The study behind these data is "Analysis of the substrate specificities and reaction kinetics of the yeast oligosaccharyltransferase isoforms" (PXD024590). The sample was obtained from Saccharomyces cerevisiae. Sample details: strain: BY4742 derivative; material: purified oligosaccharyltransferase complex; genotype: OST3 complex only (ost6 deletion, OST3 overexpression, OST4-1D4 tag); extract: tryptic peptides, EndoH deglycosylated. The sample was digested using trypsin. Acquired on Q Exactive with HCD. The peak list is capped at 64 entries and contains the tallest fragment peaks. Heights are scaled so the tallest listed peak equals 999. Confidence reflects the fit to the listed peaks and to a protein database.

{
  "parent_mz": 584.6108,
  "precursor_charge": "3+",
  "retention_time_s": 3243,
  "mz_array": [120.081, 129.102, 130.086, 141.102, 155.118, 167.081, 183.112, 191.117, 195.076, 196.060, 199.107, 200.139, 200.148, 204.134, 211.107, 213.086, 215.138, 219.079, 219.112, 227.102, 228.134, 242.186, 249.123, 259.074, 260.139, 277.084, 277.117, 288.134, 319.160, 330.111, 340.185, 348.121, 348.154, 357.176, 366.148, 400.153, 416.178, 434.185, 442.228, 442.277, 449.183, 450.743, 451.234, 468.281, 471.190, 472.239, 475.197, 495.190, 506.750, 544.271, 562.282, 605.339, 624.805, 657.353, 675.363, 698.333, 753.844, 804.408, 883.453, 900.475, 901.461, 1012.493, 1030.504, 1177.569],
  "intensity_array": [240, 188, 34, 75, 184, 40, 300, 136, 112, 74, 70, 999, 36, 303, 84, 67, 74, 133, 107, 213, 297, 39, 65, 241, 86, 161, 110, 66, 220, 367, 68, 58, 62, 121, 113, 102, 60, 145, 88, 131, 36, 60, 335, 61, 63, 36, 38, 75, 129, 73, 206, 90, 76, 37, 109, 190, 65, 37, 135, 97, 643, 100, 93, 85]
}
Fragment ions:
| m/z | ion |
|---|---|
| 204.134 | y2 |
| 319.160 | y3 |
| 434.185 | y4 |
| 562.282 | y5 |
| 675.363 | y6 |
| 804.408 | y7 |
| 901.461 | y8 |
| 451.234 | y8++ |
| 1030.504 | y9 |
| 1177.569 | y10 |
| 624.805 | y11++ |
| 228.134 | b2 |
| 357.176 | b3 |
| 129.102 | y1-H2O |
| 130.086 | y1-NH3 |
| 416.178 | y4-H2O |
| 544.271 | y5-H2O |
| 657.353 | y6-H2O |
| 883.453 | y8-H2O |
| 442.228 | y8-H2O++ |
| 1012.493 | y9-H2O |
| 506.750 | y9-H2O++ |
| 753.844 | y13-H2O++ |
| 211.107 | b2-NH3 |
| 200.139 | a2 |
| 191.117 | int. AF-CO |
| 199.107 | int. EP-CO |
| 219.079 | int. M[Oxidation]A |
| 219.112 | int. AF |
| 227.102 | int. EP |
| 242.186 | int. IK |
| 249.123 | int. FE-CO |
| 259.074 | int. EM[Oxidation]-H2O |
| 277.084 | int. EM[Oxidation] |
| 277.117 | int. FE |
| 330.111 | int. EM[Oxidation]A-H2O |
| 340.185 | int. PEI |
| 348.121 | int. EM[Oxidation]A |
| 348.154 | int. AFE |
| 366.148 | int. M[Oxidation]AF |
| 468.281 | int. PEIK |
| 472.239 | int. IKDN[Deamidated] |
| 495.190 | int. EM[Oxidation]AF |
| 698.333 | int. PEIKDN[Deamidated] |
| 120.081 | immonium F |
Peptide call: NLEM[Oxidation]AFEPEIKDN[Deamidated]GK
Chance of being right: 99%
Formula: C75H118N18O28S
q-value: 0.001
Protein match: Dolichyl-diphosphooligosaccharide--protein glycosyltransferase subunit SWP1 (SWP1, Q02795)
Residues: 91-105
Stretches of unproven order: N1-L2, G14-K15